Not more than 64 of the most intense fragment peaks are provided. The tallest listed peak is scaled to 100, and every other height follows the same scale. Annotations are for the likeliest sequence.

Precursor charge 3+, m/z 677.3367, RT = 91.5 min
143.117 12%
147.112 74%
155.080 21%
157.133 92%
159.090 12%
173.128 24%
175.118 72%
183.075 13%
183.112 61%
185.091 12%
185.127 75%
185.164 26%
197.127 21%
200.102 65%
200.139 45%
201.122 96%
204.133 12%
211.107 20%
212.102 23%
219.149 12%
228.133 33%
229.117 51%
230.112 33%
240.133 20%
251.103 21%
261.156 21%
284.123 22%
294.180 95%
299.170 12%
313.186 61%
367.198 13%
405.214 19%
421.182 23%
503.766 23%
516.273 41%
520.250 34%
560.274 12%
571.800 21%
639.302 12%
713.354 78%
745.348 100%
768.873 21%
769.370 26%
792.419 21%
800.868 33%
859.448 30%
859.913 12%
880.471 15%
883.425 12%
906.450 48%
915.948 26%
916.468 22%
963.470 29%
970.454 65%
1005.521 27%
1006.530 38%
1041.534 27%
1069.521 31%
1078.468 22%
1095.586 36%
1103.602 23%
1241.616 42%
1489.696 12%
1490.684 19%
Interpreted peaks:
y1 +K: 147.112
y2 +F: 294.180
y8: 970.454
y9 +V: 1069.521
y13: 1489.696
y13^2: 745.348
b2 +LA: 185.127
b3 +Q: 313.186
y3-18: 405.214
y8-64: 906.450
y9-64: 1005.521
y13-64^2: 713.354
y14-18^2: 800.868
a2: 157.133
int(EPG): 284.123
int(AQV): 299.170
int(PGEH): 421.182
int(PGEHV): 520.250
Candidates, best first:
- LAQVEPGEHVTGM[Oxidation]ELEFK (probable)
Modified residues: oxidation on M13
Elemental formula: C89H140N22O30S
Monoisotopic mass: 2028.9826 Da
Precursor mass error: +2.8 ppm
Share of listed intensity explained: 42%
Cleavages seen: 7 of 17
Organism: Mus musculus
Neutral mass: 2028.988 Da
Order taken from the database: L1-A2, V4-E5, P6-H9, T11-E16

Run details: Organism: Mus musculus. Experimental condition: treatment: proximity labeling with Lamp1 bait. Digest: trypsin. The peptide ions were fragmented by HCD; the mass spectrometer was Q Exactive.